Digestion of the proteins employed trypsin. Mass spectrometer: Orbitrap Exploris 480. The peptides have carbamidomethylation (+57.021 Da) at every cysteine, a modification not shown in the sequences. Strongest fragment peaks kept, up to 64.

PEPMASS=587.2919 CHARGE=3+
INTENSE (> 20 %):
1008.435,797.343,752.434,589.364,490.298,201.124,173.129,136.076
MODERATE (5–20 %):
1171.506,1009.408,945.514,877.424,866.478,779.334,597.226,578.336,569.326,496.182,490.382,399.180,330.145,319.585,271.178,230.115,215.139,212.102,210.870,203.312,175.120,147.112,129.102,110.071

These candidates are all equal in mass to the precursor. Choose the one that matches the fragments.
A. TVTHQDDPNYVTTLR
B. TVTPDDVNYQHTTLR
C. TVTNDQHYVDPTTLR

(A)
Counting the matched b and y ions gives 10 for A, 3 for B and 3 for C.

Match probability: 99%
Fragment matches: 110.071 [Imm-H], 136.076 [Imm-Y], 173.129 [a2], 175.120 [y1], 201.124 [b2], 212.102 [int(PN)], 215.139 [int(TL)], 271.178 [y2-NH3], 399.180 [b7(2+)], 490.298 [y4], 496.182 [int(HQDD)], 589.364 [y5], 752.434 [y6], 779.334 [b7-H2O], 797.343 [b7], 866.478 [y7], 945.514 [y8-H2O], 1008.435 [b9], 1171.506 [b10]